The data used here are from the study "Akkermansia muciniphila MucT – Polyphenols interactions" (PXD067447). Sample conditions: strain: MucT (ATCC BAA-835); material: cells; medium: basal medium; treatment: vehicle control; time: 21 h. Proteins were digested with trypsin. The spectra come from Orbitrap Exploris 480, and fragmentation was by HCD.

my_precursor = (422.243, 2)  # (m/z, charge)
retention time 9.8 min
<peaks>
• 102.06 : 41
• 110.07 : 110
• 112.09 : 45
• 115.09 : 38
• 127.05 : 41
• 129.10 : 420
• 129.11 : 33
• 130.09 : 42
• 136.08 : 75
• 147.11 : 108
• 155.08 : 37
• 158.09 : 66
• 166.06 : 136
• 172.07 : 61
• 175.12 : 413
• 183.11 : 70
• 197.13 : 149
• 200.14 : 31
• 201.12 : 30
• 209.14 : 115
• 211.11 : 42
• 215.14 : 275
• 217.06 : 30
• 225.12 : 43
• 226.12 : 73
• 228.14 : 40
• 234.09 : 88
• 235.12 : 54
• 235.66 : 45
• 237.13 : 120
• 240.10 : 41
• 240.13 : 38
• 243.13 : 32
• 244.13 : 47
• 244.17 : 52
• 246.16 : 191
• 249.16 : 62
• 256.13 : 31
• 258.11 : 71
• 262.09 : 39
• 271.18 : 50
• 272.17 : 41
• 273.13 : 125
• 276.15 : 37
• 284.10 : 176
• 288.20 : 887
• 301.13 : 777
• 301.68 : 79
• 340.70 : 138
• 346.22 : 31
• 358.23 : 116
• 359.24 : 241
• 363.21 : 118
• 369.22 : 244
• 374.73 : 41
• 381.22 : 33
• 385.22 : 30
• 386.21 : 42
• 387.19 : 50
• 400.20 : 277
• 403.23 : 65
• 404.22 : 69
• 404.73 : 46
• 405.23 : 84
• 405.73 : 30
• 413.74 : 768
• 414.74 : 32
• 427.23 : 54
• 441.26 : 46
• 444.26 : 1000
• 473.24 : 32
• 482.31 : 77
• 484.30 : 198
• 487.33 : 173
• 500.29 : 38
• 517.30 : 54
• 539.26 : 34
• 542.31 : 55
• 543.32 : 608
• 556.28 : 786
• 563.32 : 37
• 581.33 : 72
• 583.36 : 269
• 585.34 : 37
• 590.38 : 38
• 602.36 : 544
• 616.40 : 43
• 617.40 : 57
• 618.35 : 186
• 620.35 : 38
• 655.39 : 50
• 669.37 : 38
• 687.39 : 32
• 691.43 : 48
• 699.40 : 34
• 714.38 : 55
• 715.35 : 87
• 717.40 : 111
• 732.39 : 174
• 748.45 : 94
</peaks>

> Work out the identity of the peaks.
175.12,y_1
288.20,y_2
403.23,y_3
172.07,b_2
441.26,b_4
556.28,b_5
669.37,b_6
158.09,y_1-NH3
271.18,y_2-NH3
385.22,y_3-H2O
386.21,y_3-NH3
542.31,y_4-NH3
655.39,y_5-NH3
539.26,b_5-NH3
112.09,R-NH3 immonium
129.11,R immonium

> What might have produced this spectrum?
GNLRDIR, strong

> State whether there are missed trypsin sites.
1 skipped, after R4.

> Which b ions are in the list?
b2, b4, b5 and b6.